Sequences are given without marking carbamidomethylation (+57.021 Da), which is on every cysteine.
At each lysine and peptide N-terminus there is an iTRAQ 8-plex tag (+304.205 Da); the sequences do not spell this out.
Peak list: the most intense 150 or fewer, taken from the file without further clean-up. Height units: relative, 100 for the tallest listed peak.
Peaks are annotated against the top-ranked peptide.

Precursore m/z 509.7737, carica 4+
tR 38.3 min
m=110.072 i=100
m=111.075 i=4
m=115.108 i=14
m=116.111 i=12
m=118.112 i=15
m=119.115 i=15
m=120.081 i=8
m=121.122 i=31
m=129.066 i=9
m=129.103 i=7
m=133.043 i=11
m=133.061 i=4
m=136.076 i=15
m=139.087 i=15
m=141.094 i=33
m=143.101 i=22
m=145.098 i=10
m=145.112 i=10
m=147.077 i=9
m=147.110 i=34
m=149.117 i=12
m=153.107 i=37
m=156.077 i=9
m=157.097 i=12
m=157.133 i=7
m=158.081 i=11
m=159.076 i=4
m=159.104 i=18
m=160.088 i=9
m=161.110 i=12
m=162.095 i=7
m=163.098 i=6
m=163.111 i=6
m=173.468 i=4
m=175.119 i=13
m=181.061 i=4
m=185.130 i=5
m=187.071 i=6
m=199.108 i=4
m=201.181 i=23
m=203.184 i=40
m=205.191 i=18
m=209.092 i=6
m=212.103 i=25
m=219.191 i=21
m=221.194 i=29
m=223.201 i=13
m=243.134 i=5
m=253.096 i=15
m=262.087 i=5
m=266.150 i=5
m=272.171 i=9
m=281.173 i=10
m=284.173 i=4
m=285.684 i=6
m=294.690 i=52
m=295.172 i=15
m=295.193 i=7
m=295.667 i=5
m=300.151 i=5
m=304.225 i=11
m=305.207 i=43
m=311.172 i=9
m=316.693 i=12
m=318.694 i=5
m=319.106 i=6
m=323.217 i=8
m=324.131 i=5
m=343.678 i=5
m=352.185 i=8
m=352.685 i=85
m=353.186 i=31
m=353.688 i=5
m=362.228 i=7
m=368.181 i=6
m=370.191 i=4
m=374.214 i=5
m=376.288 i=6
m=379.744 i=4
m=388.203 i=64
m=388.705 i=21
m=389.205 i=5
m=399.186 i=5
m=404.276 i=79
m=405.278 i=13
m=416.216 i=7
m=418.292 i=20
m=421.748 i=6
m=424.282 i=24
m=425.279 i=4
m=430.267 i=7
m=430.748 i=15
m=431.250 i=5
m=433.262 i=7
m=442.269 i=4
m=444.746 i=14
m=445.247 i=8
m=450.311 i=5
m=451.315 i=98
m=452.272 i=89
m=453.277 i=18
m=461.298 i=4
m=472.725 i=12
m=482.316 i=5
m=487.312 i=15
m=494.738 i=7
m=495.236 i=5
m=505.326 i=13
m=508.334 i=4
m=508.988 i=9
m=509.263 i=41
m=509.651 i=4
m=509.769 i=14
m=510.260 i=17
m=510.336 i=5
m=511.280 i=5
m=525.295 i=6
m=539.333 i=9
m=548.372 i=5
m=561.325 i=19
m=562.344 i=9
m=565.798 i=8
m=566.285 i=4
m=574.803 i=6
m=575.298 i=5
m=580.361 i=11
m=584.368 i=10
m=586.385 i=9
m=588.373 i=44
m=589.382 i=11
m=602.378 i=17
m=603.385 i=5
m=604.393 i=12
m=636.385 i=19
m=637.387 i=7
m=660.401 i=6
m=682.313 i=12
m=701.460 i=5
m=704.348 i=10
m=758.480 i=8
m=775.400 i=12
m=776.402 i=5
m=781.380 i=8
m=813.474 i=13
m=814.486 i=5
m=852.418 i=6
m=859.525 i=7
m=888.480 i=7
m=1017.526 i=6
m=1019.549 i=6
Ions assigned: y_1 +K = 451.32, y_2 +H = 588.37, y_2(2+) = 294.69, y_3 +I = 701.46, y_4 +G = 758.48, y_4(2+) = 379.74, y_5 +T = 859.53, y_5(2+) = 430.27, y_6 +C = 1019.55, y_7(2+) +E = 574.80, b_1 +F = 452.27, b_2(2+) +H = 295.17, b_3(2+) +D = 352.69, b_4 +A = 775.40, b_4(2+) = 388.20, b_5 +I = 888.48, b_5(2+) = 444.75, b_6 +E = 1017.53, y_5-NH3(2+) = 421.75, y_7-H2O(2+) = 565.80, y_7-NH3(2+) = 566.29, b_3-H2O(2+) = 343.68, a_1 = 424.28, internal DAI = 300.15, internal CTG = 319.11, internal HDA = 324.13, imm H = 110.07, imm C(cam) = 133.04, tag reporter = 115.11, tag reporter = 116.11, tag reporter = 118.11, tag reporter = 119.12, tag reporter = 121.12, imm H iso1 = 111.08, y_2(2+) iso1 = 295.19, b_3(2+) iso1 = 353.19, b_3(2+) iso2 = 353.69, b_4(2+) iso1 = 388.71, b_4(2+) iso2 = 389.21, b_5(2+) iso1 = 445.25, b_1 iso1 = 453.28, y_2 iso1 = 589.38, b_4 iso1 = 776.40
Call: FHDAIECTGIHK
Reliability: firm
Runners-up: none in contention
Precursor mass error: -5.6 ppm; Explained intensity: 42%; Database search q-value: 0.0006; Measured neutral mass: 2035.066 Da; Peptide ends: one end was not made by the enzyme; Order not fixed by the main ion series: none

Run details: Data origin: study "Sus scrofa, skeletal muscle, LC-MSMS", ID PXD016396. Species: Sus scrofa domesticus. Conditions of this sample: run type: fraction series; strain: Duroc x Landrace x Large White crossbred; material: longissimus dorsi skeletal muscle; multiplexed diets: control (1.31% lysine), lysine deficiency (0.83% lysine), lysine rescue, pooled reference; fraction: 14. Proteolysis was carried out with trypsin. Data were collected with HCD fragmentation on Orbitrap Fusion.